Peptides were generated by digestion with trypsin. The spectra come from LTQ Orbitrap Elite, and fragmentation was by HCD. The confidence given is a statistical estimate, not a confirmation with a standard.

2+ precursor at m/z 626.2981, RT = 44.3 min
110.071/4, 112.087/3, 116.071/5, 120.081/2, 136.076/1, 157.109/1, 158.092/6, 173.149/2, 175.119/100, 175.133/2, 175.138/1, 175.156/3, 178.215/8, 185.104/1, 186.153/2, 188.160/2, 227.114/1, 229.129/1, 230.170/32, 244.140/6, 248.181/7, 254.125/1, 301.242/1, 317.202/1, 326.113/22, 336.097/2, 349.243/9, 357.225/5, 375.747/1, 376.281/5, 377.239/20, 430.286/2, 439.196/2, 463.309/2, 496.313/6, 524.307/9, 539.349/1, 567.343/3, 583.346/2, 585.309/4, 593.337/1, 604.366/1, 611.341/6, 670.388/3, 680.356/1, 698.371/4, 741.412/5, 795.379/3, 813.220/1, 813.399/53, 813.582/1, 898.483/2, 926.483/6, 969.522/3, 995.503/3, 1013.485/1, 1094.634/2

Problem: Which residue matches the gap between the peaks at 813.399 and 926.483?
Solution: The gap equals 113.084 and corresponds to leucine or isoleucine (L/I), which has a residue mass of 113.084.

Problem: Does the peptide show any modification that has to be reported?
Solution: Yes, it is modified: a TMT 6/10/11-plex tag on the N-terminus and trioxidation on C7.

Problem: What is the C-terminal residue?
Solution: R (arginine).

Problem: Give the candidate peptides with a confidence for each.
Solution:
1) (tmt)-FFSSDIC(triox)R - 90%

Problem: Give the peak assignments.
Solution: y1 (175.119); y2 (326.113); y3 (439.196); b1 (377.239); b2 (524.307); b3 (611.341); b4 (698.371); b5 (813.399); b6 (926.483); y1-H2O (157.109); y1-NH3 (158.092); b4-H2O (680.356); a1 (349.243); a2 (496.313); a3 (583.346); a6 (898.483); Imm-R-NH3 (112.087); Imm-F (120.081); tag ion (230.170)

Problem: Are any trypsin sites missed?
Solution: None.

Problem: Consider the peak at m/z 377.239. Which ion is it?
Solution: The peak at m/z 377.239 is b1: the first residue (F), charge 1+.